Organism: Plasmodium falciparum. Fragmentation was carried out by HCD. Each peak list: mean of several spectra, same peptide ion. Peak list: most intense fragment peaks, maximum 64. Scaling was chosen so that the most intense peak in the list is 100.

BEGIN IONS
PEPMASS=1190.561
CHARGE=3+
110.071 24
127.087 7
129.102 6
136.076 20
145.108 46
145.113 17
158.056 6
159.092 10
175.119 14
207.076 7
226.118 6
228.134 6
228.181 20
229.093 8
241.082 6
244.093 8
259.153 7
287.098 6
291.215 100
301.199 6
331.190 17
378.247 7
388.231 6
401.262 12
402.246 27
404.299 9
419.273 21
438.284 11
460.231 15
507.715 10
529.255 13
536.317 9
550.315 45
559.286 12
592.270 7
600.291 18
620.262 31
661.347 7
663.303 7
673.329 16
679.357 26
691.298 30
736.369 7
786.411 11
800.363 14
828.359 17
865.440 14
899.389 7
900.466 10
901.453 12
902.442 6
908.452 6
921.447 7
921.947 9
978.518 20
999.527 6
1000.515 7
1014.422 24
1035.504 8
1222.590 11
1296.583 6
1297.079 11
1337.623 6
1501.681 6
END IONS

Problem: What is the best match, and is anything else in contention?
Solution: [iTRAQ4plex]-WEC[Carbamidomethyl]AHADIEQGQK[iTRAQ4plex]IDYDEDLWEMQK[iTRAQ4plex]
Match confidence: secure, 99%

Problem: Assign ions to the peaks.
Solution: 291.22 (y1), 145.11 (cleaved tag), 550.32 (y3), 620.26 (b3), 691.30 (b4), 402.25 (y2-17), 679.36 (y4), 1014.42 (b7), 110.07 (imm(H)), 419.27 (y2), 978.52 (y6), 136.08 (imm(Y)), 331.19 (b1), 828.36 (b5), 460.23 (b2), 800.36 (a5), 865.44 (y5), 401.26 (y2-18), 1297.08 (b19^2+ 13C), 1222.59 (y8), 159.09 (imm(W)), 507.72 (b7^2+), 921.95 (b13^2+ 13C), 1035.50 (b15^2+), 661.35 (y4-18), 592.27 (a3), 899.39 (b6), 921.45 (b13^2+), 663.30 (a4), 1337.62 (y9), 1296.58 (b19^2+), 1501.68 (b22-18^2+)